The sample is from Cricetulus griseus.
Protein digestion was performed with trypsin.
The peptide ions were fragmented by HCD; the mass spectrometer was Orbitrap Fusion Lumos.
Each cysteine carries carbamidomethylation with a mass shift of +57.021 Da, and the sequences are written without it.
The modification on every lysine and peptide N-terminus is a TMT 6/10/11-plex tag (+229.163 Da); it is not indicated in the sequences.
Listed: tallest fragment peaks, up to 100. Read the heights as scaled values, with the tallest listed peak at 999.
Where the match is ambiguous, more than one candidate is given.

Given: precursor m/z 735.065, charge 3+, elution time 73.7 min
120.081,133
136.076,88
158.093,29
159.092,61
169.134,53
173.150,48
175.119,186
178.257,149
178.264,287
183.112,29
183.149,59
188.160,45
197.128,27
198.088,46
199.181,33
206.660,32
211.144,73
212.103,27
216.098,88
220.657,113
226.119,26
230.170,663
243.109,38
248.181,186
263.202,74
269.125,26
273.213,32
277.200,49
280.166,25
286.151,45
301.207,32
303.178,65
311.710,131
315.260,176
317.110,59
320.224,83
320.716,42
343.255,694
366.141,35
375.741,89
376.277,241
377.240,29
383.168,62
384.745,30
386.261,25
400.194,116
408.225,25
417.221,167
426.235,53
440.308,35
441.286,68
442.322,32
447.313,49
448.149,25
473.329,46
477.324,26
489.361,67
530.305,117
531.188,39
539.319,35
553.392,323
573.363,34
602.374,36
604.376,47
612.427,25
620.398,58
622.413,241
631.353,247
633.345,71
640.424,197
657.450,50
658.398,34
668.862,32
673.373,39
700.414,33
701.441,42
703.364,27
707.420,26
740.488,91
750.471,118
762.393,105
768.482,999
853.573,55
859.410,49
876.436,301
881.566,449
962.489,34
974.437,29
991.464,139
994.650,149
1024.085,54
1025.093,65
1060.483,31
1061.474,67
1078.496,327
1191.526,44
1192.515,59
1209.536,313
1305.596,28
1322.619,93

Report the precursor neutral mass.
Using (m/z − 1.00728) × 3, the mass is 2202.173 Da.

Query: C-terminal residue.
R, arginine.

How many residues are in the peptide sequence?
Residues: 17.

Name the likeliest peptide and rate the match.
IPLSQLLMSDNMTINQR (secure, 99%)

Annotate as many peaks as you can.
y1-NH3 (158.093), y1 (175.119), int(PL-CO) (183.149), int(SQ-H2O) (198.088), int(PL) (211.144), int(SQ) (216.098), intact tag (230.170), int(NQ) (243.109), y2-NH3 (286.151), y2 (303.178), a1 (315.260), int(SDN) (317.110), b1 (343.255), y3-NH3 (400.194), y3 (417.221), int(PLSQ) (426.235), b2 (440.308), int(MSDN) (448.149), y4 (530.305), int(PLSQL) (539.319), b3 (553.392), a4 (612.427), b4-H2O (622.413), y5 (631.353), b4 (640.424), a5 (740.488), b5-H2O (750.471), y6 (762.393), b5 (768.482), a6 (853.573), y7-NH3 (859.410), y7 (876.436), b6 (881.566), y8-NH3 (974.437), y8 (991.464), b7 (994.650), y9-H2O (1060.483), y9-NH3 (1061.474), y9 (1078.496), y10-H2O (1191.526), y10-NH3 (1192.515), y10 (1209.536), y11-NH3 (1305.596), y11 (1322.619)

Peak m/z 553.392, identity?
The ion b3 accounts for m/z 553.392: the first 3 residues (IPL), charge 1+.